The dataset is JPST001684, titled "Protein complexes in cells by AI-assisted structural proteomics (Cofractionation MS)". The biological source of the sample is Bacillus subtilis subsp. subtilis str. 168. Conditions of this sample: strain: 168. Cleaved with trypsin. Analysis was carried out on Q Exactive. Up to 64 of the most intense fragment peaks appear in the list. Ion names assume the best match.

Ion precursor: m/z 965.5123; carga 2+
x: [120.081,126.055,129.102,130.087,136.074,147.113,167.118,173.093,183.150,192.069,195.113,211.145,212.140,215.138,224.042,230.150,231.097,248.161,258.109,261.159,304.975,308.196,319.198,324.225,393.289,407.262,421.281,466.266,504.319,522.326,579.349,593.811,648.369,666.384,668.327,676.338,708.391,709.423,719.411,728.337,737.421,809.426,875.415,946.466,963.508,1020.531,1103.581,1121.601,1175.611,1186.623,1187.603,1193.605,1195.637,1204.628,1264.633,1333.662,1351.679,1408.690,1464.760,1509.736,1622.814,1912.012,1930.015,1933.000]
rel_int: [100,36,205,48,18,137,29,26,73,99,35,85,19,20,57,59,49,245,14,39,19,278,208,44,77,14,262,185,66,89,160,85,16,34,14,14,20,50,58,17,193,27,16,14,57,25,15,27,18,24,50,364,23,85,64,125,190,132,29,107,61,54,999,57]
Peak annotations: [(147.113, "y1 +K"), (248.161, "y2 +T"), (319.198, "y3 +A"), (466.266, "y4 +F"), (708.391, "y6 +EL"), (809.426, "y7 +T"), (1193.605, "y11"), (1264.633, "y12 +A"), (676.338, "y13^2+ +S"), (1408.690, "y14 +G"), (1509.736, "y15 +T"), (1622.814, "y16 +L"), (195.113, "b2 +PP"), (308.196, "b3 +I"), (421.281, "b4 +L"), (522.326, "b5 +T"), (579.349, "b6 +G"), (666.384, "b7 +S"), (737.421, "b8 +A"), (963.508, "b10 +PE"), (1020.531, "b11 +G"), (1121.601, "b12 +T"), (1351.679, "b14 +TE"), (1464.760, "b15 +L"), (129.102, "y1-H2O"), (130.087, "y1-NH3"), (230.150, "y2-H2O"), (1175.611, "y11-H2O"), (504.319, "b5-H2O"), (648.369, "b7-H2O"), (719.411, "b8-H2O"), (1103.581, "b12-H2O"), (1204.628, "b13-H2O"), (1333.662, "b14-H2O"), (167.118, "a2"), (393.289, "a4"), (709.423, "a8"), (1930.015, "p"), (173.093, "AT internal"), (183.150, "PI-CO internal"), (211.145, "PI internal"), (215.138, "LT internal"), (231.097, "TE internal"), (261.159, "LF internal"), (324.225, "PIL internal"), (120.081, "imm F")]
Leading candidate: PPILTGSAPEGTTELFATK, probability 0.99
Mods: none; Elemental formula: C87H140N20O29; Theoretical neutral mass: 1929.0095 Da; Bond coverage: 16 of 18; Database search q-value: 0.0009; Protein: Asparagine--tRNA ligase (asnS, P39772); Protein positions: 154-172; Peptide ends: one end was not made by the enzyme